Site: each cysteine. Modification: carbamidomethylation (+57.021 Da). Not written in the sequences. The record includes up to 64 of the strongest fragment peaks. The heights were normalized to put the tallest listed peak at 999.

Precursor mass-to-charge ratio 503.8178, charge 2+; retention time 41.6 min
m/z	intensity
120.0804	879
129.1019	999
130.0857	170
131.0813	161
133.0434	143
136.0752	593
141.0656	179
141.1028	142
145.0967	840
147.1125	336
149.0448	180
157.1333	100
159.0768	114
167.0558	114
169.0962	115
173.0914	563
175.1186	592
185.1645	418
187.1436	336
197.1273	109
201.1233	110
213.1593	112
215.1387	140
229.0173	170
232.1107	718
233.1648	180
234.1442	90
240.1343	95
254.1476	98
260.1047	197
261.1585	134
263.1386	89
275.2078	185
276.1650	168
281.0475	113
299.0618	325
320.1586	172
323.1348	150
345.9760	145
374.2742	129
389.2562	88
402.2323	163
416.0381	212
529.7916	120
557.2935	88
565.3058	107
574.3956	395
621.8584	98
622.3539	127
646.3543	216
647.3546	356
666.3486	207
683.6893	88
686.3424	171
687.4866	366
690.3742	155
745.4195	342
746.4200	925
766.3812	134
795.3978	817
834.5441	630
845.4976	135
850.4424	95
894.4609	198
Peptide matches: {"TAFLTVVKK": 0.99}
Modifications: none
Precursor error: -1.2 ppm
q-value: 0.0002
Protein match: Calmodulin-regulated spectrin-associated protein 2 (CAMSAP2, Q08AD1)
Organism: Homo sapiens
Order not shown by the fragments: T1-A2, T5-V6
Interpreted peaks: 120.0804 = immonium F, 129.1019 = y1-H2O, 130.0857 = y1-NH3, 145.0967 = a2, 147.1125 = y1, 173.0914 = b2, 275.2078 = y2, 320.1586 = b3, 374.2742 = y3, 574.3956 = y5, 687.4866 = y6, 834.5441 = y7

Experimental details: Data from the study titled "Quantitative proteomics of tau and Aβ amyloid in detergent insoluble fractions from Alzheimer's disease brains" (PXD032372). Sample species: Homo sapiens. Conditions of this sample: material: frontal cortex; clinical group: Alzheimer's disease. Protease: trypsin. Instrument: Orbitrap Eclipse (fragmentation by HCD).